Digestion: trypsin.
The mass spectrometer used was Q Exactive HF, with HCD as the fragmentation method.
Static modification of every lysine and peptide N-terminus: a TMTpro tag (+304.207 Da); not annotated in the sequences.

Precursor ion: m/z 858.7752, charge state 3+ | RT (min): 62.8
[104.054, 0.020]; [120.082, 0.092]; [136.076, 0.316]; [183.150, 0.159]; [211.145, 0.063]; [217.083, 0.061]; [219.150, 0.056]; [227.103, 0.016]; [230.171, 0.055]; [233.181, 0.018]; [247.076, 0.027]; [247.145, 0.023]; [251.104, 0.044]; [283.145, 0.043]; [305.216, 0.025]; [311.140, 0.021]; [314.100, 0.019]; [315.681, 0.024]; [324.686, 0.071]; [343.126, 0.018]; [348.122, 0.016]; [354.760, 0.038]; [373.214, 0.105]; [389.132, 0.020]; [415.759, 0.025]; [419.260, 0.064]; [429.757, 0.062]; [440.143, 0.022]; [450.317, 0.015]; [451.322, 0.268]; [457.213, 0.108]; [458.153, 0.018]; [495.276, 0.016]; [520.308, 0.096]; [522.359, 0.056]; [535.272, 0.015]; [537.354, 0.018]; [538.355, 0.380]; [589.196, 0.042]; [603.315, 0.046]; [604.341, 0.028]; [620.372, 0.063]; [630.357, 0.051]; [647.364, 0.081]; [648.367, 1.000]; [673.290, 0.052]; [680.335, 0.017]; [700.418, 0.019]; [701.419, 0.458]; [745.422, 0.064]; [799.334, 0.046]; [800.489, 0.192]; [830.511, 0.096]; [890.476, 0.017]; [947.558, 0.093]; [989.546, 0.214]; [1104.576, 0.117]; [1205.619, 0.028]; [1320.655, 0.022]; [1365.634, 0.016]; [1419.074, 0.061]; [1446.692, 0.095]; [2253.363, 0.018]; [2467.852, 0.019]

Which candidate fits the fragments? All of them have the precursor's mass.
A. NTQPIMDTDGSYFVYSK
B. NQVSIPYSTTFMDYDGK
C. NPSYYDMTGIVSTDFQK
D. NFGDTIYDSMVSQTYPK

Best fit: A
How many b and y ions match? 13 for A, 2 for B, 3 for C and 2 for D.

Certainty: very high
Ion assignments:
mz,ion
451.322,y1
538.355,y2
701.419,y3
800.489,y4
947.558,y5
419.260,b1
520.308,b2
648.367,b3
745.422,b4
989.546,b6
1104.576,b7
1205.619,b8
1320.655,b9
630.357,b3-H2O
1446.692,b11-H2O
620.372,a3
183.150,PI-CO internal
211.145,PI internal
217.083,DT internal
219.150,FV-CO internal
247.076,MD internal
247.145,FV internal
251.104,SY internal
283.145,YF-CO internal
311.140,YF internal
348.122,MDT internal
389.132,DTDG internal
457.213,PIMD internal
673.290,PIMDTD internal
104.054,immonium M
120.082,immonium F
136.076,immonium Y
305.216,tag ion